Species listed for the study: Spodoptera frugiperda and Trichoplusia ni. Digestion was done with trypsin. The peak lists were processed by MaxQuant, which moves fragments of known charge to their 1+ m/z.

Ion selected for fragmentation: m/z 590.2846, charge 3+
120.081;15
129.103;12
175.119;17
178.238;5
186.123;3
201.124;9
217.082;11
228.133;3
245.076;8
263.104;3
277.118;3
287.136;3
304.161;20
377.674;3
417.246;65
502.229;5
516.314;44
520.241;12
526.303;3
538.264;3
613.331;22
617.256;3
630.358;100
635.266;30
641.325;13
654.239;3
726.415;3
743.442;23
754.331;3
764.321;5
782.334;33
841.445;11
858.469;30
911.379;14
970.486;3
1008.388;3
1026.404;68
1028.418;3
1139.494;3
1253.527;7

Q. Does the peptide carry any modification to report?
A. Nope.

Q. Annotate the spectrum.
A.
120.081 → F immonium
175.119 → y1
217.082 → a2
228.133 → LN internal
245.076 → b2
263.104 → FD internal
277.118 → FE internal
287.136 → y2-NH3
304.161 → y2
417.246 → y3
502.229 → b4-H2O
516.314 → y4
520.241 → b4
538.264 → KFDF internal
613.331 → y5-NH3
617.256 → b5-H2O
630.358 → y5
635.266 → b5
726.415 → y6-NH3
743.442 → y6
764.321 → b6-H2O
782.334 → b6
841.445 → y7-NH3
858.469 → y7
911.379 → b7
970.486 → y8-NH3
1008.388 → b8-H2O
1026.404 → b8
1139.494 → b9
1253.527 → b10

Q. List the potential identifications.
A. DEKFDFEDLNVLER
Confidence: 99%
Could also be: -

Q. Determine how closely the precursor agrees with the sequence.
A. Calculation gives m/z 590.2845, hence an error of +0.2 ppm.